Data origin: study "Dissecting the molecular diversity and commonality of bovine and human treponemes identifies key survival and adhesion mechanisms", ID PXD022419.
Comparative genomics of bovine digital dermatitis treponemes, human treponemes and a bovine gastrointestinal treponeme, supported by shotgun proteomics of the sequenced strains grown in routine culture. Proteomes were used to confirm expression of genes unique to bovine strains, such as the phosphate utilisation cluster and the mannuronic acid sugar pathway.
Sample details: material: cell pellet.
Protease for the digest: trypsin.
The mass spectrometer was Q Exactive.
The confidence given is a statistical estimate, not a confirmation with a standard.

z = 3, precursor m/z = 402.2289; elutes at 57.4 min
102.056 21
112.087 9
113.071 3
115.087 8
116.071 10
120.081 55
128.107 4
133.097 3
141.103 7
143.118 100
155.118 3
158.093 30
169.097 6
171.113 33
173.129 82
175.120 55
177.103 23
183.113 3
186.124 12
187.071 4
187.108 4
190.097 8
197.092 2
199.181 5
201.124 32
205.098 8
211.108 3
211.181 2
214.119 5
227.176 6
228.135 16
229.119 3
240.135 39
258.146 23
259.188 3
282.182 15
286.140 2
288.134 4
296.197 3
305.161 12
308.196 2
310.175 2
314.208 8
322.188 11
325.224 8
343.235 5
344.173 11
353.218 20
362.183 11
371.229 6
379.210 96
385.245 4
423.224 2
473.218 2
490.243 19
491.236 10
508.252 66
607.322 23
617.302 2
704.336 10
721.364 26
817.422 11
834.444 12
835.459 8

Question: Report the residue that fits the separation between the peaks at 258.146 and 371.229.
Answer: Here the gap is 113.083, a match for leucine or isoleucine (L/I) with its residue mass of 113.084.

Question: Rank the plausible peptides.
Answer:
1) AVSLLNVEGFR: 99%

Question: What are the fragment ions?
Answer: imm E at 102.056, imm R-NH3 at 112.087, imm F at 120.081, a2 at 143.118, y1-NH3 at 158.093, internal-VS-H2O at 169.097, b2 at 171.113, internal-SL-CO at 173.129, y1 at 175.120, internal-GF-CO at 177.103, internal-SL-H2O at 183.113, internal-NV-CO at 186.124, internal-EG at 187.071, internal-VS at 187.108, internal-LL-CO at 199.181, internal-SL at 201.124, internal-GF at 205.098, internal-VE-H2O at 211.108, internal-NV at 214.119, internal-LL at 227.176, internal-LN at 228.135, internal-VE at 229.119, b3-H2O at 240.135, b3 at 258.146, internal-VEG at 286.140, internal-SLL-H2O at 296.197, y2-NH3 at 305.161, internal-SLL at 314.208, y2 at 322.188, a4 at 343.235, b4-H2O at 353.218, y3-NH3 at 362.183, b4 at 371.229, y3 at 379.210, y4-H2O at 490.243, y4 at 508.252, y5 at 607.322, y6-NH3 at 704.336, y6 at 721.364, y7-NH3 at 817.422, y7 at 834.444